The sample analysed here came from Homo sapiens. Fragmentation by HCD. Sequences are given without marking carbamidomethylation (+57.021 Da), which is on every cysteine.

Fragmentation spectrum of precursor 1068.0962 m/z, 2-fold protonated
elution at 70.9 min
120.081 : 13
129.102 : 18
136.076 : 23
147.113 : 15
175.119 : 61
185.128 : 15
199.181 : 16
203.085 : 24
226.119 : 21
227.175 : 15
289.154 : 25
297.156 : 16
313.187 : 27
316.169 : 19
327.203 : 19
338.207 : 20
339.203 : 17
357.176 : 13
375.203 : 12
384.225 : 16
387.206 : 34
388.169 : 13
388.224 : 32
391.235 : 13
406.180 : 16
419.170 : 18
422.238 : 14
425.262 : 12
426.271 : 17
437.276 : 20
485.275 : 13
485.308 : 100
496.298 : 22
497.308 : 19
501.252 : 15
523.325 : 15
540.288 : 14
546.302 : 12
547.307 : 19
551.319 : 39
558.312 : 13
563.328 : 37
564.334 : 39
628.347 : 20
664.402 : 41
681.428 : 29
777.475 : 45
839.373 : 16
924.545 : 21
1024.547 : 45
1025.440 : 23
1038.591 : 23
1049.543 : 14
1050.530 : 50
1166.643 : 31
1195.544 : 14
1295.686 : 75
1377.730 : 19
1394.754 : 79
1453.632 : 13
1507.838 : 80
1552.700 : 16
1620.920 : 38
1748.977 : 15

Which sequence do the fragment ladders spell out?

At charge 2+, a precursor m/z of 1068.0962 gives a neutral mass of 2134.178 Da.

For the y series, read from the C-terminus and start from water plus a proton (19.018):
y1 175.119: +156.101 = R
y3 425.262: +250.143 = possibly H + L/I
y4 496.298: +71.036 = A
y ion 777.475: +281.177 = a gap, not read here
y ion 924.545: +147.070 = F
y ion 1038.591: +114.046 = N
y ion 1166.643: +128.052 = Q
y ion 1295.686: +129.043 = E
y ion 1394.754: +99.068 = V
y ion 1507.838: +113.084 = L/I
y ion 1620.920: +113.082 = L/I
y ion 1748.977: +128.057 = Q
What remains between the final y ion and the whole peptide (MH+)? 386.21 = a gap, not read here

b ladder, read from the N-terminal end, beginning with a proton (1.007):
b2 203.085: +202.078 = possibly A + M, or D + S, or T + T
b3 316.169: +113.084 = L/I
b4 387.206: +71.037 = A
b6 628.347: +241.141 = possibly L/I + Q

That gives <gap 202.078>LAQLLVEQNF<gap 281.177>A<gap 250.143>R; these steps do not settle the rest. Leu and Ile weigh the same, so both are written L.

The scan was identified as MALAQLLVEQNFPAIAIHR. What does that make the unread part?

- MA: calculated 202.078, observed 202.078
- PAI: calculated 281.174, observed 281.177
- IH: calculated 250.143, observed 250.143
Total: 2134.172 Da calculated, 2134.178 Da from the precursor.

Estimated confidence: confident, 99%
Peaks accounted for: imm(F) 120.081, y1 175.119, b2 203.085, internal-LAQ 313.187, b3 316.169, internal-VEQ 357.176, internal-ALAQ 384.225, b4 387.206, y3 425.262, internal-LAQL 426.271, y4 496.298, b6 628.347, y7 777.475, y8 924.545, y9 1038.591, y10 1166.643, y11 1295.686, y12-NH3 1377.730, y12 1394.754, y13 1507.838, y14 1620.920, y15 1748.977